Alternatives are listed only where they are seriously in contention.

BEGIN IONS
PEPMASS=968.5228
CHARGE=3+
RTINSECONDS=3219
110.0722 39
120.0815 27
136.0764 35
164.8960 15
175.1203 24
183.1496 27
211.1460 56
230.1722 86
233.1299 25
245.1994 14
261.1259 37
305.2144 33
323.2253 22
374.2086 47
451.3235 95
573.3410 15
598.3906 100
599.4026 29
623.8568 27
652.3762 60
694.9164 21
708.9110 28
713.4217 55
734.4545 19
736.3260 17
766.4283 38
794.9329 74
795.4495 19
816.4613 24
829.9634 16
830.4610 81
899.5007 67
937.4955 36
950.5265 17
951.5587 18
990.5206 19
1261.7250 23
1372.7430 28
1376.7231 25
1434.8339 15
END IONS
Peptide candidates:
* (tmtpro)-K(tmtpro)FC(cam)TTGIDGAMTIWDFK(tmtpro), 90%
Calculated monoisotopic mass: 2902.5543 Da
Mass error: -2.7 ppm
Explained intensity: 53%
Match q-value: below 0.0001
Protein match: Actin-related protein 2/3 complex subunit 1A (Arpc1a, Q9R0Q6)
Order taken from the database: K1-T4, M11-I13
Peak assignments:
- 451.3235: y1
- 598.3906: y2
- 713.4217: y3
- 899.5007: y4
- 1372.7430: y9
- 573.3410: b4^2
- 623.8568: b5^2
- 652.3762: b6^2
- 708.9110: b7^2
- 766.4283: b8^2
- 794.9329: b9^2
- 830.4610: b10^2
- 937.4955: b12-18^2
- 120.0815: F immonium
- 305.2144: intact tag

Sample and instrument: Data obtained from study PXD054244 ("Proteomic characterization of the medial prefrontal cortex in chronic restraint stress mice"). organism=Mus musculus. Chronic restraint stress was used to model depression in mice, and proteins of the medial prefrontal cortex were compared between stressed and control mice by TMT-labelled quantitative proteomics. Differential proteins were analysed for functional enrichment, pointing to synaptic function, autophagy and Wnt2b/beta-catenin signalling. Sample details: material: medial prefrontal cortex. The proteins had been digested by trypsin. Which instrument? Orbitrap Fusion Lumos.